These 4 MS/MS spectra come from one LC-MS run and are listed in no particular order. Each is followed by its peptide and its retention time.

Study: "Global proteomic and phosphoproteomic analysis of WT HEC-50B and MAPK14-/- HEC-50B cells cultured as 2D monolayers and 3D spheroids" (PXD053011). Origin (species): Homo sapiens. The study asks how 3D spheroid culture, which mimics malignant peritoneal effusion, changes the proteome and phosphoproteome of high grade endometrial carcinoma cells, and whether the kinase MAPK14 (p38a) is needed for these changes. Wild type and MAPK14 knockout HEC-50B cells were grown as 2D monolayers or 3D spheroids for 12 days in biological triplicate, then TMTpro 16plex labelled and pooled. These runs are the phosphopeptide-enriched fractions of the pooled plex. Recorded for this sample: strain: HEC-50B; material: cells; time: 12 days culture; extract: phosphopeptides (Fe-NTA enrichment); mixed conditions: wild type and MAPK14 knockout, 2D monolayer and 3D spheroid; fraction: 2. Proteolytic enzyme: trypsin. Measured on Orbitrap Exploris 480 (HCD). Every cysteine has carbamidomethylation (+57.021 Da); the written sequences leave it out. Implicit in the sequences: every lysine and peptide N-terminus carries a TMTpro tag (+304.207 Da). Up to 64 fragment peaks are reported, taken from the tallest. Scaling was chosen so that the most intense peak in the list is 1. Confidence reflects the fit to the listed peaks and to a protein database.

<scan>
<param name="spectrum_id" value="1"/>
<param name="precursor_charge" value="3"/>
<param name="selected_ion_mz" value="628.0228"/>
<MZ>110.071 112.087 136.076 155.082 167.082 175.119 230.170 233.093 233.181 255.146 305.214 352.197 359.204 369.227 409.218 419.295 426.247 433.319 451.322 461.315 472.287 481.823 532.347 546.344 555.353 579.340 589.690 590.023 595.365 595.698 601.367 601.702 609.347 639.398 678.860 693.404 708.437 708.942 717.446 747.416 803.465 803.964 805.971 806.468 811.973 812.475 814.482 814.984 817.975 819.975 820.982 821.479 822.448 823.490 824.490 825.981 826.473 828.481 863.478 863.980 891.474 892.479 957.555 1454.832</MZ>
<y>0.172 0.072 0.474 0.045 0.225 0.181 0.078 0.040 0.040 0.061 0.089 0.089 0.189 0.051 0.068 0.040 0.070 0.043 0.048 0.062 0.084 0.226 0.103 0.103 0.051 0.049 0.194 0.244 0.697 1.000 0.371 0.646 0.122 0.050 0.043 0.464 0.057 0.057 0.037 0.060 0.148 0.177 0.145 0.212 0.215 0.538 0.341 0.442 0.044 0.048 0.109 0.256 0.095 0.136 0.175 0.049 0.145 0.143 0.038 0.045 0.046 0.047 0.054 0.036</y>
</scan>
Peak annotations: 112.087 [R-NH3 immonium] | 175.119 [y1] | 255.146 [y2-NH3] | 305.214 [intact tag] | 352.197 [y3-NH3] | 369.227 [y3] | 409.218 [y4-NH3] | 426.247 [y4] | 433.319 [a1] | 461.315 [b1] | 481.823 [b3-H3PO4++] | 546.344 [b4-H3PO4++] | 595.365 [parent-H3PO4+++] | 595.698 [parent-H3PO4+++ isotope] | 693.404 [y7] | 708.437 [b8-H3PO4++] | 708.942 [b8-H3PO4++ isotope] | 822.448 [y8] | 891.474 [y9-H3PO4] | 892.479 [y9-H3PO4 isotope]
Rank 1: RKS(+79.97)EPAVGPPR, 99%
Eluted at 32.9 min

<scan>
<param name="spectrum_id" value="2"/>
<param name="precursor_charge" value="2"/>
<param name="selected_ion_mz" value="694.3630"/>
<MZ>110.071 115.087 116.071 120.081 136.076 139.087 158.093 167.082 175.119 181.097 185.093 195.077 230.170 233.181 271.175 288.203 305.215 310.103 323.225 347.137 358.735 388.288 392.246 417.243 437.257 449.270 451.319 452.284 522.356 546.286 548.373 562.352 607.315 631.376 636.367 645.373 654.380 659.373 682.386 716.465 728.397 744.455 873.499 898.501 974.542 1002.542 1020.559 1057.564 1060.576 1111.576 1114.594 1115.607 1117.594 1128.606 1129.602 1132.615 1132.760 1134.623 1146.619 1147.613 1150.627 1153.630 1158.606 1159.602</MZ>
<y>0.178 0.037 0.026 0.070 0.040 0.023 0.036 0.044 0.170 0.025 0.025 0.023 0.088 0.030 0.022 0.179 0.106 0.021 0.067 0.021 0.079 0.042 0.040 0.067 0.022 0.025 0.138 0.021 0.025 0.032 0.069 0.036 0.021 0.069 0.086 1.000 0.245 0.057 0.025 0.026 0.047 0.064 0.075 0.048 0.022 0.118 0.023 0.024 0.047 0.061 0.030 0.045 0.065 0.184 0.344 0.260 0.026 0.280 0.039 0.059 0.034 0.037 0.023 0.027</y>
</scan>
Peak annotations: 158.093 [y1-NH3] | 175.119 [y1] | 271.175 [y2-NH3] | 288.203 [y2] | 305.215 [intact tag] | 392.246 [b1] | 417.243 [y3] | 449.270 [b2] | 546.286 [y4] | 562.352 [b3] | 631.376 [b4-H3PO4] | 645.373 [parent-H3PO4++] | 659.373 [y5] | 728.397 [y6-H3PO4] | 744.455 [b5-H3PO4] | 873.499 [b6-H3PO4] | 898.501 [y8-H3PO4] | 1002.542 [b7-H3PO4]
Rank 1: SGLS(+79.97)LEELR, 99%
Eluted at 57.5 min

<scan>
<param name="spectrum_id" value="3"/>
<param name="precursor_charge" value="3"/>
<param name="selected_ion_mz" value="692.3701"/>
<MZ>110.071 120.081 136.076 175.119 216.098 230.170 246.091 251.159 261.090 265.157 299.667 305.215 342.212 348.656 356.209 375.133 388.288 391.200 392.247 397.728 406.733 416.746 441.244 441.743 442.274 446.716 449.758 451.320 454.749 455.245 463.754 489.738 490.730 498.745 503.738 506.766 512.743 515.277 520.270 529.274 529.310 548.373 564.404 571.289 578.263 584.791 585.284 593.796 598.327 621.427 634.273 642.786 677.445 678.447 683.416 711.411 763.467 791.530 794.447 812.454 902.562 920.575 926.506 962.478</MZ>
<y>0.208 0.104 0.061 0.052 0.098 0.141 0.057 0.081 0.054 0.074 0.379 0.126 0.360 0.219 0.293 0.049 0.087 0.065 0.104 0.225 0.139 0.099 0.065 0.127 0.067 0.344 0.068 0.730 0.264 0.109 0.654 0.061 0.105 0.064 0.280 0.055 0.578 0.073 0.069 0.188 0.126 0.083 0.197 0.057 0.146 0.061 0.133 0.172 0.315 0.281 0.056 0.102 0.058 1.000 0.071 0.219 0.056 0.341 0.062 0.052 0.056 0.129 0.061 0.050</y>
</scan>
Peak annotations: 110.071 [H immonium] | 216.098 [internal TN] | 246.091 [internal NM] | 261.090 [internal ME] | 265.157 [b2++] | 299.667 [b3-H3PO4++] | 305.215 [intact tag] | 348.656 [b3++] | 356.209 [b4-H3PO4++] | 375.133 [internal NME] | 392.247 [b1] | 406.733 [b5-H3PO4++] | 446.716 [b5-H2O++] | 451.320 [y1] | 463.754 [b6-H3PO4++] | 503.738 [b6-H2O++] | 512.743 [b6++] | 529.274 [b7-H3PO4++] | 529.310 [b2] | 564.404 [y2] | 578.263 [b7++] | 593.796 [b8-H3PO4++] | 598.327 [b3-H3PO4] | 621.427 [y3] | 634.273 [b8-NH3++] | 642.786 [b8++] | 678.447 [y4] | 711.411 [b4-H3PO4] | 791.530 [y5] | 812.454 [b5-H3PO4] | 902.562 [y6-H2O] | 920.575 [y6] | 926.506 [b6-H3PO4]
Rank 1: SHS(+79.97)ITNMEIGGLK, 98%
Eluted at 57.1 min

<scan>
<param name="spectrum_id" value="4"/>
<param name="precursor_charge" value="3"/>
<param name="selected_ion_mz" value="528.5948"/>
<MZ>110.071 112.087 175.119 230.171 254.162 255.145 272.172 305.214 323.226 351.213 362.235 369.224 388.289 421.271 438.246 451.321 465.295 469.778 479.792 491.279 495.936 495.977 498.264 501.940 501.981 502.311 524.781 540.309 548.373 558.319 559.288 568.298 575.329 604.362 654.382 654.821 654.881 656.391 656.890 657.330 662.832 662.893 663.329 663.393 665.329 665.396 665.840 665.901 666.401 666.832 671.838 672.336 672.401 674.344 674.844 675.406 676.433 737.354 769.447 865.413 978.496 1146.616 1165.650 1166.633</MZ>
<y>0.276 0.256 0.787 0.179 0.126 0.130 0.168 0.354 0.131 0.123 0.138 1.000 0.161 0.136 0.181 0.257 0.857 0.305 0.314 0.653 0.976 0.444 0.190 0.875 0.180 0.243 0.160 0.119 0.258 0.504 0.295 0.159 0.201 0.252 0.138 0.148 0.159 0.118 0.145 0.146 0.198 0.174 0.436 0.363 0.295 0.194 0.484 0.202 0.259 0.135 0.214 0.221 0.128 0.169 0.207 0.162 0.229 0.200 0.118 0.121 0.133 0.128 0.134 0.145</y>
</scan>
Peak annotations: 112.087 [R-NH3 immonium] | 175.119 [y1] | 254.162 [y2-H2O] | 255.145 [y2-NH3] | 272.172 [y2] | 305.214 [intact tag] | 351.213 [y3-H2O] | 362.235 [b1] | 369.224 [y3] | 438.246 [y4-H3PO4] | 491.279 [b2] | 495.936 [parent-H3PO4+++] | 498.264 [y8-H3PO4++] | 524.781 [b6++] | 559.288 [b7-H3PO4++] | 604.362 [b3]
Rank 1: GELQCRS(+79.97)PPR, 99%
Eluted at 30.0 min